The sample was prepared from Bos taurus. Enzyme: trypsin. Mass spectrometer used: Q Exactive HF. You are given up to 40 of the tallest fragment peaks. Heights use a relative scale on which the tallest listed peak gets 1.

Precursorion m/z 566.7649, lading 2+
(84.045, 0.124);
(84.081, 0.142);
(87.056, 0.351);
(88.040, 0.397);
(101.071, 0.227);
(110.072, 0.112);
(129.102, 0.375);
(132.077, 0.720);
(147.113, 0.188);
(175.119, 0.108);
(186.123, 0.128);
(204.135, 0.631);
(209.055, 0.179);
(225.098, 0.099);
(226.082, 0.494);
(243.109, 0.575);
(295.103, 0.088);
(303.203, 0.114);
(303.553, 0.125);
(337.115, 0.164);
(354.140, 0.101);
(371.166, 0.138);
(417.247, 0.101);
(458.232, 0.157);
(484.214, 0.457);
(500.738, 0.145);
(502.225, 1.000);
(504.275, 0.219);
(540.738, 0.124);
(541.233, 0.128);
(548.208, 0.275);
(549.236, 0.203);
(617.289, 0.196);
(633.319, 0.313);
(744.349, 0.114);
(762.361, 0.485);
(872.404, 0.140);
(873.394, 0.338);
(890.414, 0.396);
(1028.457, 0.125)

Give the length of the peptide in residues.
A total of 10 residues.

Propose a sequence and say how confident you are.
- NQQEESNVGK: 99%

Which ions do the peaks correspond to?
84.045 immonium E-H2O; 84.081 immonium K-NH3; 87.056 a1+; 101.071 immonium Q; 129.102 y1-H2O+; 147.113 y1+; 186.123 y2-H2O+; 204.135 y2+; 225.098 b2-H2O+; 226.082 b2-NH3+; 243.109 b2+; 303.203 y3+; 354.140 b3-NH3+; 371.166 b3+; 417.247 y4+; 500.738 y9-H2O++; 504.275 y5+; 633.319 y6+; 744.349 y7-H2O+; 762.361 y7+; 872.404 y8-H2O+; 873.394 y8-NH3+; 890.414 y8+

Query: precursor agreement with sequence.
The calculated value is m/z 566.7651, and the resulting error is -0.3 ppm.

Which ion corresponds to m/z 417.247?
m/z 417.247 = y4+; the last 4 residues (NVGK), charge 1+.

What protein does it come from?
Atrial natriuretic peptide receptor 3 (NPR3, P10730), residues 512 to 521.

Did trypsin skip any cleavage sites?
None.